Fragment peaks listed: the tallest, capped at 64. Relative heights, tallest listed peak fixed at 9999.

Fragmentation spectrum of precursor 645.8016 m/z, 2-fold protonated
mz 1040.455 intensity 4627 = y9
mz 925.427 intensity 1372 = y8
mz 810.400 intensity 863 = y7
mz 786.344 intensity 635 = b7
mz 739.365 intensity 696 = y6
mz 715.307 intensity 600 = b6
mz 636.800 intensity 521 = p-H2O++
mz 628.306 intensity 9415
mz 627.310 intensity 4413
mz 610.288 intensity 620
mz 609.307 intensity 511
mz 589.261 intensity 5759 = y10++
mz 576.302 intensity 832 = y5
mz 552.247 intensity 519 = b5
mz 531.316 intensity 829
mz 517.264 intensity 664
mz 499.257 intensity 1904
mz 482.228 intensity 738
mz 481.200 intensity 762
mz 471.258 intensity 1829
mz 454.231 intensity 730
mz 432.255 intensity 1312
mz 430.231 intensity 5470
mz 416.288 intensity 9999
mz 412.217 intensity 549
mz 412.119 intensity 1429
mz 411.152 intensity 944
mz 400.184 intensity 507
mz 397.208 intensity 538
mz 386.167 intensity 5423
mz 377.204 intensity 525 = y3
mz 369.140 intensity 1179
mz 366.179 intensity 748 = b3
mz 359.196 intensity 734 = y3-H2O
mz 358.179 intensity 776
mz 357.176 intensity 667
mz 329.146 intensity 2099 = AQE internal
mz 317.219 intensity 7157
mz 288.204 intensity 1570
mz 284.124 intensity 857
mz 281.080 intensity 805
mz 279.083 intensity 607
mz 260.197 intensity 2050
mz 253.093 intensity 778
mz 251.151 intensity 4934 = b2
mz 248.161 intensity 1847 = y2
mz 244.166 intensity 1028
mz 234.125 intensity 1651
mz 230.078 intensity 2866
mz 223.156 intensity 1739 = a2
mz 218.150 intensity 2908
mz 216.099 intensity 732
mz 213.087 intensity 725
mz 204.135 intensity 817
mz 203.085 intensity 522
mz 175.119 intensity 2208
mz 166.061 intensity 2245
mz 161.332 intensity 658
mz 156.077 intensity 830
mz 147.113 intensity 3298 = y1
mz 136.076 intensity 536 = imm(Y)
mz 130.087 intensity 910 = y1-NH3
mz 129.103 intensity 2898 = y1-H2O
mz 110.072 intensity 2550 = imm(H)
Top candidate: LHDDAYAQETK, probability 99%
PTMs: none; Elemental formula: C55H83N15O21; Calculated monoisotopic mass: 1289.5888 Da; Share of listed intensity explained: 32%; Bond coverage: 10 of 10; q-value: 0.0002; Protein: 60 kDa lysophospholipase (ASPG, A0A8V0YWN3); Taxon: Gallus gallus; Neutral mass: 1289.589 Da; Peptide ends: one end was not made by the enzyme; Residues whose order the peaks leave open: none

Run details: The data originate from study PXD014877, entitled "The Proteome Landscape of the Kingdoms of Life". Sample details: organism: Gallus gallus; fraction: high-pH fraction 7. Proteins were proteolysed with trypsin. Setup: Q Exactive, HCD.